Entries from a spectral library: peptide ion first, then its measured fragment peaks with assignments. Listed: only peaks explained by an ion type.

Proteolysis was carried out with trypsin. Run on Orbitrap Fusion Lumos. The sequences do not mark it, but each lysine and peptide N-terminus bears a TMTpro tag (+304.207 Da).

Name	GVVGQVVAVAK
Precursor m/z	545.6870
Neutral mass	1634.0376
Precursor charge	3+
* 186.087(0.09) [int. GQ]
* 285.154(0.07) [int. VGQ]
* 305.214(0.05) [tag ion]
* 451.320(0.57) [y1]
* 461.304(0.25) [b2]
* 522.357(0.50) [y2]
* 560.373(0.48) [b3]
* 617.392(0.22) [b4]
* 621.425(0.23) [y3]
* 692.460(0.26) [y4]
* 717.458(0.08) [a5]
* 745.450(1.00) [b5]
* 791.533(0.06) [y5]
* 844.520(0.19) [b6]
Certainty: high, 99%

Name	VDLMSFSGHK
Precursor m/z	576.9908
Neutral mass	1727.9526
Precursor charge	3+
* 110.071(0.83) [imm. H]
* 294.693(0.10) [y2(2+)]
* 305.215(0.16) [tag ion]
* 323.203(0.06) [y3(2+)]
* 451.320(1.00) [y1]
* 519.309(0.17) [b2]
* 632.394(0.21) [b3]
* 645.398(0.07) [y3]
* 732.429(0.09) [y4]
* 763.434(0.14) [b4]
* 832.458(0.08) [b5-18]
* 850.461(0.10) [b5]
* 966.530(0.06) [y6]
* 997.531(0.06) [b6]
* 1141.583(0.05) [b8]
Certainty: high, 99%